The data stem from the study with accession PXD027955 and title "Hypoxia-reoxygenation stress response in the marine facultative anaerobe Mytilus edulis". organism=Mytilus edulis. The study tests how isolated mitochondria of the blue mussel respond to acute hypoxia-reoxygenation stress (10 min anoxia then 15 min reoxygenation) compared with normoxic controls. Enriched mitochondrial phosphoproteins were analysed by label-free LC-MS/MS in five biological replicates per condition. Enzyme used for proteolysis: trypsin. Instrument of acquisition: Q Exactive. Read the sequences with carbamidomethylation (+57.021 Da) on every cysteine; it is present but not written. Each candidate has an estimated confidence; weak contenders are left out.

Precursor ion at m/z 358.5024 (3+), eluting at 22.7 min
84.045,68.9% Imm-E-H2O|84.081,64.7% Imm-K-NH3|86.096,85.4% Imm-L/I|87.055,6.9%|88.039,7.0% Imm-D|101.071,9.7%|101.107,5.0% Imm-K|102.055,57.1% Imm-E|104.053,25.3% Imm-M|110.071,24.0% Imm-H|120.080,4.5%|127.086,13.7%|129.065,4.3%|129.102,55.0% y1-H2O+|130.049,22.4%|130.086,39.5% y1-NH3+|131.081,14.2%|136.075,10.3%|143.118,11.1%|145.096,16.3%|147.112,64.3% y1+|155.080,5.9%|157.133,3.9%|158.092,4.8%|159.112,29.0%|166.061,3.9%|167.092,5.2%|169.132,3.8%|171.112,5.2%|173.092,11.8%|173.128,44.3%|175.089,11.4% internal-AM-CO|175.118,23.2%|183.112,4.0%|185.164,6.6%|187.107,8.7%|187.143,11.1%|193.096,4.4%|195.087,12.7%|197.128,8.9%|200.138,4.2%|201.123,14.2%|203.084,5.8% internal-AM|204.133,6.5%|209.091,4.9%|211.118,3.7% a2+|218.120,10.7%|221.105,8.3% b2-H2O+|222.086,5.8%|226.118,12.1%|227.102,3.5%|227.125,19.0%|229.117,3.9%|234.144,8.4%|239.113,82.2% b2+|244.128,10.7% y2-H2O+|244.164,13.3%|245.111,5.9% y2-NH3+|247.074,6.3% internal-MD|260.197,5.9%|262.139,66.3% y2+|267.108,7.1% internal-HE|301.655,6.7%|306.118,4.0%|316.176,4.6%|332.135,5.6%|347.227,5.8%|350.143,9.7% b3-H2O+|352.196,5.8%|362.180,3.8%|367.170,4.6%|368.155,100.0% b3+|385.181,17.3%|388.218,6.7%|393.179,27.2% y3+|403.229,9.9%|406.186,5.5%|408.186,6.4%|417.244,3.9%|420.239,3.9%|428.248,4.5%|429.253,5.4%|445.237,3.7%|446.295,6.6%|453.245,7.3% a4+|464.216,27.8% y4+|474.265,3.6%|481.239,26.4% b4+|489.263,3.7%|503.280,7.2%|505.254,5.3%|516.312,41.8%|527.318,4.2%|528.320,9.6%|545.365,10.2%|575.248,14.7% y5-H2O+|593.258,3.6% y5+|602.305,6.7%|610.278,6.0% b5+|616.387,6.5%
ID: THEIEAMDK
Assignment confidence: 99%
Formula: C44H72N12O17S
Cleavages seen: 7 of 8
Neutral mass: 1072.485 Da
Order not shown by the fragments: T1-H2